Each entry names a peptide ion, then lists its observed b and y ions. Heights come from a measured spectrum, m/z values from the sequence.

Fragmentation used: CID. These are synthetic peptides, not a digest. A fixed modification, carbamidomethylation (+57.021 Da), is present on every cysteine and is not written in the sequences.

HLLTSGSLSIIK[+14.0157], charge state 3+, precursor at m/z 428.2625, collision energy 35
(161.128) 7 [y1]
(182.621) 2 [b3(2+)]
(233.145) 3 [b4(2+)]
(237.668) 2 [y4(2+)]
(251.150) 2 [b2]
(274.213) 16 [y2]
(294.210) 17 [y5(2+)]
(305.171) 8 [b6(2+)]
(337.726) 17 [y6(2+)]
(348.687) 27 [b7(2+)]
(364.234) 7 [b3]
(366.237) 16 [y7(2+)]
(387.297) 26 [y3]
(405.229) 47 [b8(2+)]
(409.753) 100 [y8(2+)]
(448.745) 20 [b9(2+)]
(460.277) 1 [y9(2+)]
(465.282) 9 [b4]
(474.329) 94 [y4]
(505.287) 6 [b10(2+)]
(516.819) 4 [y10(2+)]
(552.314) 12 [b5]
(561.830) 10 [b11(2+)]
(573.361) 1 [y11(2+)]
(587.413) 18 [y5]
(609.336) 9 [b6]
(674.445) 8 [y6]
(696.367) 16 [b7]
(731.466) 4 [y7]
(809.452) 2 [b8]

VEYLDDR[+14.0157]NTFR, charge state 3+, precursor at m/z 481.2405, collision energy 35
(229.118) 10 [b2]
(354.201) 1 [y5(2+)]
(392.182) 2 [b3]
(411.714) 12 [y6(2+)]
(469.228) 5 [y7(2+)]
(525.770) 8 [y8(2+)]
(607.302) 100 [y9(2+)]
(620.293) 2 [b5]
(671.823) 13 [y10(2+)]

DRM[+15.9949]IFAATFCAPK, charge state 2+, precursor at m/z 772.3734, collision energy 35
(244.166) 15 [y2]
(315.203) 5 [y3]
(475.233) 10 [y4]
(622.302) 10 [y5]
(679.323) 5 [b5]
(714.860) 100 [y12(2+)]
(723.349) 20 [y6]
(750.360) 45 [b6]
(794.387) 10 [y7]
(821.397) 10 [b7]
(865.424) 10 [y8]
(922.445) 5 [b8]
(1012.492) 5 [y9]
(1069.514) 10 [b9]
(1229.544) 10 [b10]
(1272.612) 5 [y11]
(1300.581) 45 [b11]

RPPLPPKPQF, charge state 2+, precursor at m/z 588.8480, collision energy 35
(254.161) 2 [b2]
(294.145) 3 [y2]
(329.705) 2 [b6(2+)]
(357.203) 1 [y6(2+)]
(391.198) 46 [y3]
(442.279) 10 [b8(2+)]
(462.271) 1 [y8(2+)]
(464.298) 35 [b4]
(506.309) 20 [b9(2+)]
(510.797) 6 [y9(2+)]
(519.293) 1 [y4]
(561.351) 8 [b5]
(616.345) 2 [y5]
(658.404) 2 [b6]
(713.398) 20 [y6]
(786.498) 100 [b7]
(826.482) 2 [y7]
(883.551) 2 [b8]
(923.535) 2 [y8]
(1011.610) 2 [b9]
(1020.588) 8 [y9]

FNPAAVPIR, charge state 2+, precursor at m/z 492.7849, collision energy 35
(175.119) 1 [y1]
(262.119) 19 [b2]
(359.171) 1 [b3]
(362.229) 100 [y7(2+)]
(385.256) 13 [y3]
(419.251) 2 [y8(2+)]
(430.208) 4 [b4]
(484.324) 15 [y4]
(501.246) 3 [b5]
(555.361) 8 [y5]
(600.314) 7 [b6]
(626.398) 3 [y6]
(723.451) 48 [y7]

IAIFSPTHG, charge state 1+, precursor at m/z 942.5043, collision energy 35
(314.146) 5 [y3]
(411.199) 70 [y4]
(445.281) 2 [b4]
(498.231) 42 [y5]
(532.313) 3 [b5]
(629.366) 4 [b6]
(645.299) 44 [y6]
(730.413) 8 [b7]
(758.383) 36 [y7]
(829.420) 10 [y8]
(867.472) 100 [b8]